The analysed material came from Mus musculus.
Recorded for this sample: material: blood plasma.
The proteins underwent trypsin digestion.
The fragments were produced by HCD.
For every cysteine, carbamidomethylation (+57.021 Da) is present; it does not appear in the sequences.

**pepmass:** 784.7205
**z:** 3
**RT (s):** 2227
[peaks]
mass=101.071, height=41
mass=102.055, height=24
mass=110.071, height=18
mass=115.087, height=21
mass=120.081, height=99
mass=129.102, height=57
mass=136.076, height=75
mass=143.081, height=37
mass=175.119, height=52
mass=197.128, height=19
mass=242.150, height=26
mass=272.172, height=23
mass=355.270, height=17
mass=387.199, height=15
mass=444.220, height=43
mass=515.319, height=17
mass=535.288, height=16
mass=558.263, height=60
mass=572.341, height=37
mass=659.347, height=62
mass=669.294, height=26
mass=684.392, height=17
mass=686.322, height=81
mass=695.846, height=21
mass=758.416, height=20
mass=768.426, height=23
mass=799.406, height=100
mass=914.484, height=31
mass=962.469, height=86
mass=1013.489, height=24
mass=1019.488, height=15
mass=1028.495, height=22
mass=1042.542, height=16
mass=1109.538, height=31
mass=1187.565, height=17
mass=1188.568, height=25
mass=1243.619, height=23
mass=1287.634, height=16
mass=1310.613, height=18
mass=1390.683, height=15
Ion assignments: 101.071 -> immonium Q | 102.055 -> immonium E | 120.081 -> immonium F | 136.076 -> immonium Y | 175.119 -> y1 | 242.150 -> int. LQ | 355.270 -> b3 | 387.199 -> y3 | 444.220 -> y4 | 558.263 -> y5 | 669.294 -> y6-NH3 | 684.392 -> b6 | 686.322 -> y6 | 695.846 -> b12++ | 799.406 -> y7 | 914.484 -> b8 | 962.469 -> y8 | 1042.542 -> b9 | 1109.538 -> y9 | 1243.619 -> b11 | 1310.613 -> y11 | 1390.683 -> b12
Possible peptides:
1. KLIS[Formyl]VDTEQSNFYLQNGPDR (85%)
Formula: C102H158N28O36
Theoretical neutral mass: 2351.1394 Da
Share of listed intensity explained: 66%
Bond coverage: 12 of 19
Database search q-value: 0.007
Protein match: Ceruloplasmin (Cp, Q61147)
Position in protein: 43-62
Species: Mus musculus
Measured neutral mass: 2351.140 Da
Residues whose order the peaks leave open: K1-I3, S4-D6, T7-E8, S10-N11, P18-D19